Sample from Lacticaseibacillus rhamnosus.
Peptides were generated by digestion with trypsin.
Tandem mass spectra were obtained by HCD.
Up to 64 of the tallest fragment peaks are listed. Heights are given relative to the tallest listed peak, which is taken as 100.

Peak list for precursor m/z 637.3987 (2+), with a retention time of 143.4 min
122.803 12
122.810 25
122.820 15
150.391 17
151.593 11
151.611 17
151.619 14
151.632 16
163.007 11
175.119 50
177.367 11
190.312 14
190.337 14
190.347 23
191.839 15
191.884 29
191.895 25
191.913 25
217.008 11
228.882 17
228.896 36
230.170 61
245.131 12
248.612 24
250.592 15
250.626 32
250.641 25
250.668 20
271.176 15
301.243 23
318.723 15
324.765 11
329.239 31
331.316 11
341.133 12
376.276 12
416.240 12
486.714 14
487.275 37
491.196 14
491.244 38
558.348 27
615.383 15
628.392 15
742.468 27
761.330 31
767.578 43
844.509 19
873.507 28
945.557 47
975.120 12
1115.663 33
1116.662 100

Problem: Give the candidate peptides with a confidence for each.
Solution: (tmt)-VTGAIAMLLR
How sure: firm

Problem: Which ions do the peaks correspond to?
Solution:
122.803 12 none
122.810 25 none
122.820 15 none
150.391 17 none
151.593 11 none
151.611 17 none
151.619 14 none
151.632 16 none
163.007 11 none
175.119 50 y(1)
177.367 11 none
190.312 14 none
190.337 14 none
190.347 23 none
191.839 15 none
191.884 29 none
191.895 25 none
191.913 25 none
217.008 11 none
228.882 17 none
228.896 36 none
230.170 61 intact tag
245.131 12 none
248.612 24 none
250.592 15 none
250.626 32 none
250.641 25 none
250.668 20 none
271.176 15 y(2)-NH3
301.243 23 a(1)
318.723 15 none
324.765 11 none
329.239 31 b(1)
331.316 11 none
341.133 12 none
376.276 12 none
416.240 12 none
486.714 14 none
487.275 37 none
491.196 14 none
491.244 38 none
558.348 27 b(4)
615.383 15 none
628.392 15 p-H2O(2+)
742.468 27 b(6)
761.330 31 none
767.578 43 none
844.509 19 y(8)
873.507 28 b(7)
945.557 47 y(9)
975.120 12 none
1115.663 33 none
1116.662 100 none

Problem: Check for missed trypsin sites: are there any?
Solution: None present.

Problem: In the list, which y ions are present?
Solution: y1, y8 and y9.